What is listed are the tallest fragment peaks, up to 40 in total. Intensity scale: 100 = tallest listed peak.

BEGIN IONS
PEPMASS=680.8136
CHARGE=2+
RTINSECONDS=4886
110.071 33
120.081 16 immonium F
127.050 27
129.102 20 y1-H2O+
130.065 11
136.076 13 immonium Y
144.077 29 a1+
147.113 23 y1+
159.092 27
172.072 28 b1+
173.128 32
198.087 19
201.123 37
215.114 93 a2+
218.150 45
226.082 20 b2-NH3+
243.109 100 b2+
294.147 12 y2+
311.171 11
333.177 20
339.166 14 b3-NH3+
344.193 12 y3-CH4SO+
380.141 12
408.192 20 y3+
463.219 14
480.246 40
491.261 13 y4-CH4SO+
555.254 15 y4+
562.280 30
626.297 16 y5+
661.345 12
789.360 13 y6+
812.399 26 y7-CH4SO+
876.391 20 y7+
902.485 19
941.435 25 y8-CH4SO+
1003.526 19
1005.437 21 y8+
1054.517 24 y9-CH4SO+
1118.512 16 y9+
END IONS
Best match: (cam)-NALESYAFNM(ox)K
Est. probability: 0.75
Lower-ranked matches: other (0.25)

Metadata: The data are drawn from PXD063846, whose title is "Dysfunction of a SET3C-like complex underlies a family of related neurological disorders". The sample is from Mus musculus. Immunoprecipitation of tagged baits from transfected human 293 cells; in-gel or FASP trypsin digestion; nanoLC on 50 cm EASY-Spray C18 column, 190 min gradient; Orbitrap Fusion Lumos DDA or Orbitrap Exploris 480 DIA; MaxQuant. Protein digestion was performed with trypsin. Fragmentation type: HCD.